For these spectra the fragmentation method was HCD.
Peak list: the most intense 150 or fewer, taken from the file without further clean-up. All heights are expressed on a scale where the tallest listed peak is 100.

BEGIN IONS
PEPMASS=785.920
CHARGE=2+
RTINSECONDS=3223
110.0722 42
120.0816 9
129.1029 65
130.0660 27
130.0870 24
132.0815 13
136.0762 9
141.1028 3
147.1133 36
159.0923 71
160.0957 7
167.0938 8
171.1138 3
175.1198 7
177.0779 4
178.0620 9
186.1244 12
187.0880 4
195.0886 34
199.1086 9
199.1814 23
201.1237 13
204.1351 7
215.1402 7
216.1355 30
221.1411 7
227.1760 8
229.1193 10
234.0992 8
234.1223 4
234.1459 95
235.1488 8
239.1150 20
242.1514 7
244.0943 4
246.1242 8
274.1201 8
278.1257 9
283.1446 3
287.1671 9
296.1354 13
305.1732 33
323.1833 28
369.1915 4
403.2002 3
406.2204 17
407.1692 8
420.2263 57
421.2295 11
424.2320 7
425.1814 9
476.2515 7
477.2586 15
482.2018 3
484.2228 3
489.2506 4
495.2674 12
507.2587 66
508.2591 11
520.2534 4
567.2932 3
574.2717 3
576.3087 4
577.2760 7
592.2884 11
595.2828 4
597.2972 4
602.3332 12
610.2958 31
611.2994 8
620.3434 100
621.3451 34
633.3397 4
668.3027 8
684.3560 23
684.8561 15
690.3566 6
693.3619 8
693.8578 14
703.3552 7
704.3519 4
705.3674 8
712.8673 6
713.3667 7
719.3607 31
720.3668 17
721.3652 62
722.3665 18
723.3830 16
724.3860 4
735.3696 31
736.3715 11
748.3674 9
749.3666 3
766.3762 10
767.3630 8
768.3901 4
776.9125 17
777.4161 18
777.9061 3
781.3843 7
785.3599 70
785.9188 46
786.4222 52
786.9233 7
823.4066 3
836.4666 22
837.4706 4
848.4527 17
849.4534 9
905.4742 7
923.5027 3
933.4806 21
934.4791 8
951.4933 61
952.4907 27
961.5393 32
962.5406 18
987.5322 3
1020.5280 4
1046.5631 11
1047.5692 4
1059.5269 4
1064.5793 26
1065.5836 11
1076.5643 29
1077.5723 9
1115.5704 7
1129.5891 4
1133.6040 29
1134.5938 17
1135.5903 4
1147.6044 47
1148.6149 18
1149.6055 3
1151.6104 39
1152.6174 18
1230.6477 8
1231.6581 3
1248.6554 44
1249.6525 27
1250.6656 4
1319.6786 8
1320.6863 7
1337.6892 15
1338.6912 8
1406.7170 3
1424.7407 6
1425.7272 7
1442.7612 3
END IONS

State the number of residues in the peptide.
A total of 14 residues.

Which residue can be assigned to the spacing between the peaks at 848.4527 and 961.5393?
The residue matching the gap of 113.0866 is leucine or isoleucine (L/I), residue mass 113.0841.

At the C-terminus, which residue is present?
K (lysine).

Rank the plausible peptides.
KGHTADLLDLSWSK, almost certain

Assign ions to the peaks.
- 110.0722: H immonium
- 129.1029: y1-H2O
- 130.0870: y1-NH3
- 147.1133: y1
- 159.0923: W immonium
- 160.0957: W immonium isotope
- 167.0938: internal GH-CO
- 186.1244: b2
- 195.0886: internal GH
- 199.1814: internal LL-CO
- 201.1237: internal LS
- 216.1355: y2-H2O
- 227.1760: internal LL
- 229.1193: internal DL
- 234.1459: y2
- 235.1488: y2 isotope
- 239.1150: internal HT
- 246.1242: internal SW-CO
- 274.1201: internal SW
- 278.1257: internal GHT-H2O
- 296.1354: internal GHT
- 305.1732: b3-H2O
- 323.1833: b3
- 403.2002: y3-NH3
- 406.2204: b4-H2O
- 420.2263: y3
- 421.2295: y3 isotope
- 424.2320: b4
- 425.1814: internal HTAD
- 476.2515: b9++
- 477.2586: b5-H2O
- 489.2506: y4-H2O
- 495.2674: b5
- 507.2587: y4
- 508.2591: y4 isotope
- 576.3087: b11++
- 592.2884: b6-H2O
- 602.3332: y5-H2O
- 610.2958: b6
- 611.2994: b6 isotope
- 620.3434: y5
- 621.3451: y5 isotope
- 684.3560: y12-H2O++
- 684.8561: y12-H2O++ isotope
- 693.3619: y12++
- 705.3674: b7-H2O
- 712.8673: b13++
- 713.3667: b13++ isotope
- 723.3830: b7
- 724.3860: b7 isotope
- 735.3696: y6
- 736.3715: y6 isotope
- 776.9125: parent-H2O++
- 777.4161: parent-H2O++ isotope
- 785.9188: parent++
- 786.4222: parent++ isotope
- 786.9233: parent++ 2nd isotope
- 836.4666: b8
- 837.4706: b8 isotope
- 848.4527: y7
- 849.4534: y7 isotope
- 923.5027: a9
- 933.4806: b9-H2O
- 934.4791: b9-H2O isotope
- 951.4933: b9
- 952.4907: b9 isotope
- 961.5393: y8
- 962.5406: y8 isotope
- 1046.5631: b10-H2O
- 1047.5692: b10-H2O isotope
- 1064.5793: b10
- 1065.5836: b10 isotope
- 1076.5643: y9
- 1077.5723: y9 isotope
- 1129.5891: y10-H2O
- 1133.6040: b11-H2O
- 1147.6044: y10
- 1148.6149: y10 isotope
- 1151.6104: b11
- 1152.6174: b11 isotope
- 1230.6477: y11-H2O
- 1231.6581: y11-H2O isotope
- 1248.6554: y11
- 1249.6525: y11 isotope
- 1250.6656: y11 2nd isotope
- 1319.6786: b12-H2O
- 1320.6863: b12-H2O isotope
- 1337.6892: b12
- 1338.6912: b12 isotope
- 1406.7170: b13-H2O

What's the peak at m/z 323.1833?
m/z 323.1833 is labelled b3, which refers to the first 3 residues (KGH), charge 1+.

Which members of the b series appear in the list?
b2, b3, b4, b5, b6, b7, b8, b9, b10, b11, b12 and b13.

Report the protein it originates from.
WD repeat-containing protein 44 (WDR44, Q5JSH3), residues 604 to 617.

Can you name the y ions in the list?
y1, y2, y3, y4, y5, y6, y7, y8, y9, y10, y11 and y12.